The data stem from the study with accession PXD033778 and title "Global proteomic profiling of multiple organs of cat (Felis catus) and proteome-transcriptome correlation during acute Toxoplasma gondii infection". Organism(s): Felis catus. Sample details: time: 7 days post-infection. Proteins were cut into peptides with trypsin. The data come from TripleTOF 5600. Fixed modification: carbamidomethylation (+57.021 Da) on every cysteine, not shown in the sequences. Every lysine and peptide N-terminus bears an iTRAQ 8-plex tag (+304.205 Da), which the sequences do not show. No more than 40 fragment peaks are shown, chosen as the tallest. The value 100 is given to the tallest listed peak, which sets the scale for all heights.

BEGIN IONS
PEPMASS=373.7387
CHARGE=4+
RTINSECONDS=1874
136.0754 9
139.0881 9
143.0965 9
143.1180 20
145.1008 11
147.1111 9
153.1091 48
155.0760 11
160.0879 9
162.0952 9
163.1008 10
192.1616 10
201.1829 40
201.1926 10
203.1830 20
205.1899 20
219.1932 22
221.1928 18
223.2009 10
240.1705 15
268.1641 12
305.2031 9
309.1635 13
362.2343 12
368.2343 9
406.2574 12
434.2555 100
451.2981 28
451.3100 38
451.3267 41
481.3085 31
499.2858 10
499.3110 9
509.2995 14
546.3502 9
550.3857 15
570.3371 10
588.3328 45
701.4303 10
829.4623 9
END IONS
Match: EPGIAGLVK
ID confidence: 99%
Mods: only the fixed ones
Mass error: -1.7 ppm
Protein: Thymocyte nuclear protein 1 (THYN1, A0ABI7XBA0)
Location: 124-132
Species: Felis catus
Measured neutral mass: 1490.926 Da
Peak labels:
268.1641  internal PGI
406.2574  a1
434.2555  b1
451.3100  y1
550.3857  y2
588.3328  b3
829.4623  b6